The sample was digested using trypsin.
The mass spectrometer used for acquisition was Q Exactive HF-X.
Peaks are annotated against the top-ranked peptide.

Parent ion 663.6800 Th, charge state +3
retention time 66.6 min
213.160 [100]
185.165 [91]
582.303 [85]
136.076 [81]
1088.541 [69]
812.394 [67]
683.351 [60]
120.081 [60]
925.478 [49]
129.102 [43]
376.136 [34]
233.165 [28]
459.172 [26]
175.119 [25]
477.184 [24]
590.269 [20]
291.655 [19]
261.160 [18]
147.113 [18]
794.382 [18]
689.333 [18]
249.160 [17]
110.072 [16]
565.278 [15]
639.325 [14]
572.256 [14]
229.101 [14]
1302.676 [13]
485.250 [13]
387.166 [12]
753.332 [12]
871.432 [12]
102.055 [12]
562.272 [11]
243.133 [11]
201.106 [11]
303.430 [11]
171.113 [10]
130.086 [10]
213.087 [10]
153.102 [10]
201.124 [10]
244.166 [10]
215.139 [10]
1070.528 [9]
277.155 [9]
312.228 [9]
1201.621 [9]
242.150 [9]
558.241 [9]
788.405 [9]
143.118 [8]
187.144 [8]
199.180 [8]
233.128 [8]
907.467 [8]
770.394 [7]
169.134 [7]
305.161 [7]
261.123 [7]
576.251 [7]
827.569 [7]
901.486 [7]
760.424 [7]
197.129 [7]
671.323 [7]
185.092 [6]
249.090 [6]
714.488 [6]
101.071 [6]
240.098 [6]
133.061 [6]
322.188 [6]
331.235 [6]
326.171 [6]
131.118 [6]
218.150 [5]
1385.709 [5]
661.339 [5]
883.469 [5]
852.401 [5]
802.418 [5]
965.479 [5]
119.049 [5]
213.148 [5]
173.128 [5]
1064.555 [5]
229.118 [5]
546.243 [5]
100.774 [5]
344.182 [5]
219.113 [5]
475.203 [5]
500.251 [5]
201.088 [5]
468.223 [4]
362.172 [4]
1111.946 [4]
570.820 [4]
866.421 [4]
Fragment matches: y1 +R at 175.119, y2 +F at 322.188, y3 +Y at 485.250, y4 +P at 582.303, y4 2+ at 291.655, y5 +T at 683.351, y6 +E at 812.394, y7 +L at 925.478, y8 +Y at 1088.541, y9 +L at 1201.621, y10 +T at 1302.676, b2 +VI at 213.160, b3 +V at 312.228, b7 at 788.405, b8 +L at 901.486, b9 +Y at 1064.555, y2-NH3 at 305.161, y3-NH3 at 468.223, y4-NH3 at 565.278, y6-H2O at 794.382, y7-H2O at 907.467, y8-H2O at 1070.528, y11-CH4SO at 1385.709, b7-H2O at 770.394, a2 at 185.165, internal VP-CO at 169.134, internal TL-CO at 187.144, internal VP at 197.129, internal PM-CO at 201.106, internal TL at 215.139, internal PM at 229.101, internal PY-CO at 233.128, internal LE at 243.133, internal M[Oxidation]T at 249.090, internal LY-CO at 249.160, internal PY at 261.123, internal LY at 277.155, internal LET-H2O at 326.171, internal LET at 344.182, internal M[Oxidation]TL at 362.172, internal PMM[Oxidation] at 376.136, internal VPMM[Oxidation] at 475.203, internal PMM[Oxidation]T at 477.184, internal PMM[Oxidation]TL at 590.269, internal PMM[Oxidation]TLY at 753.332, imm E at 102.055, imm F at 120.081, imm Y at 136.076
Plausible peptides:
- VIVPMM[Oxidation]TLYLETPYFR (50%)
- VIVPM[Oxidation]MTLYLETPYFR (45%)